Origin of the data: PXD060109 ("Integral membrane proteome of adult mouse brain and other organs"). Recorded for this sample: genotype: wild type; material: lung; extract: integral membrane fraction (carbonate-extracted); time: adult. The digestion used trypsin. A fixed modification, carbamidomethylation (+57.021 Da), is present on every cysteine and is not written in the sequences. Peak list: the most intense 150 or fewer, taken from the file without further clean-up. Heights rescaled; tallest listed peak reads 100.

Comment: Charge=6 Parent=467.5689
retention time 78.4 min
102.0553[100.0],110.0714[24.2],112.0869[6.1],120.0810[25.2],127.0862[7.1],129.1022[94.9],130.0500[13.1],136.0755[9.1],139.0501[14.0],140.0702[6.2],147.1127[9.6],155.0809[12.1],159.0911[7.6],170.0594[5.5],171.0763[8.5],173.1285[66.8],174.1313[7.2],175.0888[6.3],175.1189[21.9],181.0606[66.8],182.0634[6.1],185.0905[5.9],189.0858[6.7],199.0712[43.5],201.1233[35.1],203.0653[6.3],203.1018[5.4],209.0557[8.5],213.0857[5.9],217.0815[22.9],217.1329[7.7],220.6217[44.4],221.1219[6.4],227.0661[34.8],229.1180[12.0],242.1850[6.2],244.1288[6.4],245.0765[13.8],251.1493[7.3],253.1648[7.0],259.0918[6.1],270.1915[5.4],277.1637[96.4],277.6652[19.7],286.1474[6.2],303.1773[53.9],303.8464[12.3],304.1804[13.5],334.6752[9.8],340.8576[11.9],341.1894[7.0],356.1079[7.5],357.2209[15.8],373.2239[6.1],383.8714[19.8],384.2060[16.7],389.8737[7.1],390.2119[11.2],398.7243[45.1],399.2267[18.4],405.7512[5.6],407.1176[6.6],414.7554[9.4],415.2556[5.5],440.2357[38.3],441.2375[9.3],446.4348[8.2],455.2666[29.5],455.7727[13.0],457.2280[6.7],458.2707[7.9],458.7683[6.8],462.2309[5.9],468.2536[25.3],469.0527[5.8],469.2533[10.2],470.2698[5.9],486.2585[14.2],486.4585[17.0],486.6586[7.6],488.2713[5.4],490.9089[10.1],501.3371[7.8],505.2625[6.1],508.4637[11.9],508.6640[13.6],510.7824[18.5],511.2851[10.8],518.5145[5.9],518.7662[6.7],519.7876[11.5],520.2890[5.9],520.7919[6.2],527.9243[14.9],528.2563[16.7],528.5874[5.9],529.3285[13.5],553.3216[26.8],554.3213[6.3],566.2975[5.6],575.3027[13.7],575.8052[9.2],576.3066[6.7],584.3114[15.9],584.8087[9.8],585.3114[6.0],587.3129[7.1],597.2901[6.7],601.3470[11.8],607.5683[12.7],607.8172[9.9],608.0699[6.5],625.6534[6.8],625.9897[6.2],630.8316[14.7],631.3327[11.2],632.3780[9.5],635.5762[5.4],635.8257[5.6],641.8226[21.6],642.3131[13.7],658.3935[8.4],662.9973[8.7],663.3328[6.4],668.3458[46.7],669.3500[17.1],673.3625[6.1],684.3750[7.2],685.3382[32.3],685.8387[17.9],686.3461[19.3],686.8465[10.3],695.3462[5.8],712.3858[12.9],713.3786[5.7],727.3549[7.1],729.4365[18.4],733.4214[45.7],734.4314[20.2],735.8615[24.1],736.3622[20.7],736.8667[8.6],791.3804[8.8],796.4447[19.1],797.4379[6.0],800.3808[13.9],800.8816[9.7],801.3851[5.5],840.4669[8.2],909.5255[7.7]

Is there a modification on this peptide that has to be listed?
No, there is none to report.

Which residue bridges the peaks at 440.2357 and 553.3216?
A gap of 113.0859 fits leucine or isoleucine (L/I), residue mass 113.0841.

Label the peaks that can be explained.
175.12 (y1 +R), 303.18 (y2 +Q), 440.24 (y3 +H), 220.62 (y3++), 553.32 (y4 +L), 277.16 (y4++), 668.35 (y5 +D), 334.68 (y5++), 796.44 (y6 +K), 398.72 (y6++), 909.53 (y7 +I), 455.27 (y7++), 303.85 (y7+++), 519.79 (y8++ +E), 584.31 (y9++ +E), 389.87 (y9+++), 641.82 (y10++ +D), 685.34 (y11++ +S), 457.23 (y11+++), 735.86 (y12++ +T), 490.91 (y12+++), 800.38 (y13++ +E), 245.08 (b2 +ED), 286.15 (y2-NH3), 390.21 (y6-NH3++), 510.78 (y8-H2O++), 575.30 (y9-H2O++), 727.35 (y12-NH3++), 791.38 (y13-H2O++), 227.07 (b2-H2O), 356.11 (b3-H2O), 102.06 (a1), 217.08 (a2), 171.08 (internal TS-H2O), 173.13 (internal SI-CO), 189.09 (internal TS), 201.12 (internal SI), 203.07 (internal SD), 229.12 (internal VE), 242.19 (internal IK), 244.13 (internal KD), 251.15 (internal LH), 259.09 (internal EE), 270.19 (internal IR), 373.22 (internal PFK), 486.26 (internal EIKD), 110.07 (imm. H), 112.09 (imm. R-NH3), 120.08 (imm. F), 174.13 (internal SI-CO iso1), 221.12 (y3++ iso1), 277.67 (y4++ iso1), 304.18 (y7+++ iso1), 399.23 (y6++ iso1), 441.24 (y3 iso1), 455.77 (y7++ iso1), 511.29 (y8-H2O++ iso1), 520.29 (y8++ iso1), 520.79 (y8++ iso2), 554.32 (y4 iso1), 575.81 (y9-H2O++ iso1), 576.31 (y9-H2O++ iso2), 584.81 (y9++ iso1), 585.31 (y9++ iso2), 669.35 (y5 iso1), 685.84 (y11++ iso1), 686.35 (y11++ iso2), 686.85 (y11++ iso3), 736.36 (y12++ iso1), 736.87 (y12++ iso2), 800.88 (y13++ iso1), 801.39 (y13++ iso2)

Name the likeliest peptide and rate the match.
1) EDESIRPFKVETSDEEIKDLHQR (confidence 99%)

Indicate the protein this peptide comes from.
Epoxide hydrolase 1 (Ephx1, Q9D379), residues 44 to 66.

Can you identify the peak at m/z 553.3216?
m/z 553.3216, ion y4, the last 4 residues (LHQR), charge 1+.

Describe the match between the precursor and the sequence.
The deviation from the calculated m/z of 467.5685 is +0.8 ppm.